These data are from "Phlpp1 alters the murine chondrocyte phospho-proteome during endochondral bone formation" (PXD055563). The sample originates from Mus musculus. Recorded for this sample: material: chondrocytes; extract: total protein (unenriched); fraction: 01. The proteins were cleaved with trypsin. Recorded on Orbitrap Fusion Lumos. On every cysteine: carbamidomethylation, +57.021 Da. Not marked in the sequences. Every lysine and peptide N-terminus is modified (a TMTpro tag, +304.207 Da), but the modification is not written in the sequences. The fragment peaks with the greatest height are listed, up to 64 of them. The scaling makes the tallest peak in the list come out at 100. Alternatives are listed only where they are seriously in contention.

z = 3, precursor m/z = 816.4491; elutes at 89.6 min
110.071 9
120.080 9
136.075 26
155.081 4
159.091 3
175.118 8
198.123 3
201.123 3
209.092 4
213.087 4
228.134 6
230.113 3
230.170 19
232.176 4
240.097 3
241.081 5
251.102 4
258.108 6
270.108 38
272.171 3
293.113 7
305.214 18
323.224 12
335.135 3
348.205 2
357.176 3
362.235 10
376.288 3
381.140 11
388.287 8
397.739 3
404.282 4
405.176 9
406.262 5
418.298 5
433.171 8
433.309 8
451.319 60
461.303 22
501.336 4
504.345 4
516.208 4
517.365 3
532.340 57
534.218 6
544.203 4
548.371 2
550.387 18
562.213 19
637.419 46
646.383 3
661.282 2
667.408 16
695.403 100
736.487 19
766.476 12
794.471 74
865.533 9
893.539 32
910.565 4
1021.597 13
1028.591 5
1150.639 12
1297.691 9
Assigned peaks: 451.319: y1 +K | 550.387: y2 +V | 637.419: y3 +S | 736.487: y4 +V | 865.533: y5 +E | 1028.591: y6 +Y | 1297.691: y9 +PGD | 362.235: b1 +G | 461.303: b2 +V | 532.340: b3 +A | 695.403: b4 +Y | 794.471: b5 +V | 893.539: b6 +V | 1021.597: b7 +Q | 1150.639: b8 +E | 433.309: a2 | 504.345: a3 | 667.408: a4 | 766.476: a5 | 155.081: internal PG | 228.134: internal VQ | 230.113: internal QE-CO | 240.097: internal QE-H2O | 258.108: internal QE | 270.108: internal PGD | 293.113: internal YE | 357.176: internal VQE | 433.171: internal PGDY | 562.213: internal PGDYE | 661.282: internal PGDYEV | 136.075: immonium Y | 305.214: whole tag
Sequence: GVAYVVQEPGDYEVSVK
ID confidence: confident, 99%
Mods: only the fixed ones
Bond coverage: 14 of 16